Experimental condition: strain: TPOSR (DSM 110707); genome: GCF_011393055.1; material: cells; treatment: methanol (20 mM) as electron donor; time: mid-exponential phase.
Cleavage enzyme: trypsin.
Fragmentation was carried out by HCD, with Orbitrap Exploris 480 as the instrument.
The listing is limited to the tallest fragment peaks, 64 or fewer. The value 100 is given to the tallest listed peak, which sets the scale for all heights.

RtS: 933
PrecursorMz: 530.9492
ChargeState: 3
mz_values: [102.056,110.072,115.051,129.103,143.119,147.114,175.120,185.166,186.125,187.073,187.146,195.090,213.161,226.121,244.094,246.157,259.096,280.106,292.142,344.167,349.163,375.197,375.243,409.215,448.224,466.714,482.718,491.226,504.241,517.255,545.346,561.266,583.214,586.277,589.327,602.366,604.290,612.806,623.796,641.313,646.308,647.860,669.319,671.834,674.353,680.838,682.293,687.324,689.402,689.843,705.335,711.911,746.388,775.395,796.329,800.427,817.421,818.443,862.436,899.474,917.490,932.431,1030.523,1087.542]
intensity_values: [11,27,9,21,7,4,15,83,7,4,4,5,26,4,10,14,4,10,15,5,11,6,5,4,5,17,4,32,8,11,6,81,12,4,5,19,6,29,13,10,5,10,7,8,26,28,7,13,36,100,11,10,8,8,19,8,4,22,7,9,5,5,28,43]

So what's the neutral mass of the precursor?
It is 1589.826 Da, since (m/z − 1.00728) × 3 gives that value.

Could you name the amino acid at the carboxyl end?
Arginine, i.e. R.

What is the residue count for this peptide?
Its length is 16 residues.

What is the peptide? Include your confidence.
VLPGHGPASTIGEEAR (0.99)

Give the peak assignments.
689.84: y14++
185.17: a2
561.27: y5
1087.54: y11
612.81: y12++
680.84: y14-H2O++
1030.52: y10
110.07: imm(H)
674.35: y6
213.16: b2
292.14: internal-PGH
175.12: y1
246.16: y2
349.16: internal-PGHG
102.06: imm(E)
517.26: internal-PGHGPA
641.31: y13++
899.47: b10-H2O
746.39: y15++
504.24: y4
775.40: y7
862.44: y8
604.29: y12-NH3++
375.20: y3
917.49: b10
195.09: internal-GH
259.10: internal-EE
187.07: internal-GE
226.12: internal-GPA

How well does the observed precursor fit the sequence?
Calculated m/z: 530.9460; error: +6.0 ppm.

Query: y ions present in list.
y1, y2, y3, y4, y5, y6, y7, y8, y10, y11, y12, y13, y14 and y15.

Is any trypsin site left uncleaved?
Zero.

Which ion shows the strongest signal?
The ion y14++ gives the peak at m/z 689.843; it corresponds to the last 14 residues (PGHGPASTIGEEAR), charge 2+.